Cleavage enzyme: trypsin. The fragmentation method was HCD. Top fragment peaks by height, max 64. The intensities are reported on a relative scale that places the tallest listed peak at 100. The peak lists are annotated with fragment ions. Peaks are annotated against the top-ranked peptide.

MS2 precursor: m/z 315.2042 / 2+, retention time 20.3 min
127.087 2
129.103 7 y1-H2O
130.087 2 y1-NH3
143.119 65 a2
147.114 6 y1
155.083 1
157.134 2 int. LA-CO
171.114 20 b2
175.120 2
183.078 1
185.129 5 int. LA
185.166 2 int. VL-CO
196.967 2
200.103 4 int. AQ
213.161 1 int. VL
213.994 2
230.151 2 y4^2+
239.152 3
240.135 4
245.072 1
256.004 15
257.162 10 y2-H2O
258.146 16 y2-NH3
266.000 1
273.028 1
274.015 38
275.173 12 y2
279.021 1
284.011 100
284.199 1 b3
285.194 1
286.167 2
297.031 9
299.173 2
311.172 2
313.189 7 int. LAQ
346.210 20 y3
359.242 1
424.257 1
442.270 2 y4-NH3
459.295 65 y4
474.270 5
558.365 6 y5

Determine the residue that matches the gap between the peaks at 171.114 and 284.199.
Gap: 113.085 | Match: leucine or isoleucine (L/I) | Residue mass: 113.084

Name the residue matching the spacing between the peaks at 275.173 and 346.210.
Taking the difference yields 71.037, in agreement with alanine (A), residue mass 71.037.

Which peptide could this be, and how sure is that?
AVLAQK (0.99)

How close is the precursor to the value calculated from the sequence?
Error +4.8 ppm vs. calculated m/z 315.2027.

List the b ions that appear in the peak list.
b2 and b3.

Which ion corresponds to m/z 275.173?
The signal at m/z 275.173 corresponds to y2, namely the last 2 residues (QK), charge 1+.